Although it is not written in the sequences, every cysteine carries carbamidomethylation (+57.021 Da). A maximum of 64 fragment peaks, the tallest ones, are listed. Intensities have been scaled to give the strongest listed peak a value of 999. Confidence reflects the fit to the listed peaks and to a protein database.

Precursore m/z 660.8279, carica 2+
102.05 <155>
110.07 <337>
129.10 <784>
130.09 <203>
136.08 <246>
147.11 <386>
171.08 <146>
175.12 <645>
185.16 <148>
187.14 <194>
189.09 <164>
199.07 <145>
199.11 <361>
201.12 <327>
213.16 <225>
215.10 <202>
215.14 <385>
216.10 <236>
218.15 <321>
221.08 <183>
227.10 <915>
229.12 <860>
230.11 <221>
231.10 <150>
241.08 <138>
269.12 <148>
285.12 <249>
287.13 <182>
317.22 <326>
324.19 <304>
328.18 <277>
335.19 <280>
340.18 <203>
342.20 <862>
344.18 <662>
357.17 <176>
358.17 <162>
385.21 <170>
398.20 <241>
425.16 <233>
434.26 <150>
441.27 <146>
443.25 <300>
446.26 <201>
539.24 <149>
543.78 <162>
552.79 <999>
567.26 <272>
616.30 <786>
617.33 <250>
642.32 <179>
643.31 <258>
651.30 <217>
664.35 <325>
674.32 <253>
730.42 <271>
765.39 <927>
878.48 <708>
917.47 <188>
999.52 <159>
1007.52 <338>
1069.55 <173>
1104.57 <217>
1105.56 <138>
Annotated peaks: {"102.05": "a1", "129.10": "y1-H2O", "130.09": "y1-NH3", "147.11": "y1", "189.09": "a2", "199.07": "b2-H2O", "335.19": "y3", "340.18": "PEI internal", "344.18": "EIT internal", "425.16": "b4-H2O", "434.26": "y4", "543.78": "y10-H2O^2+", "552.79": "y10^2+", "664.35": "y6", "765.39": "y7", "878.48": "y8", "1007.52": "y9", "1104.57": "y10"}
Putative IDs:
  ESPEITTEVTSK (firm)
Elemental formula: C55H93N13O24 | Matched intensity: 35% | Bonds covered: 8 of 11 | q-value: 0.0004 | Precursor neutral mass: 1319.641 Da

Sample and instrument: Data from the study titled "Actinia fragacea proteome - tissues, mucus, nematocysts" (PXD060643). Species of origin: Actinia fragacea. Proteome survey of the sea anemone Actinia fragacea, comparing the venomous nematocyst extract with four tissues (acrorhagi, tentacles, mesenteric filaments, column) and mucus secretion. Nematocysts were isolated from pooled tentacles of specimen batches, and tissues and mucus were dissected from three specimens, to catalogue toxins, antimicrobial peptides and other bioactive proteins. Sample conditions: extract: SDT buffer protein extract, trypsin digest. Proteolytic enzyme: trypsin. Instrument of acquisition: Q Exactive HF.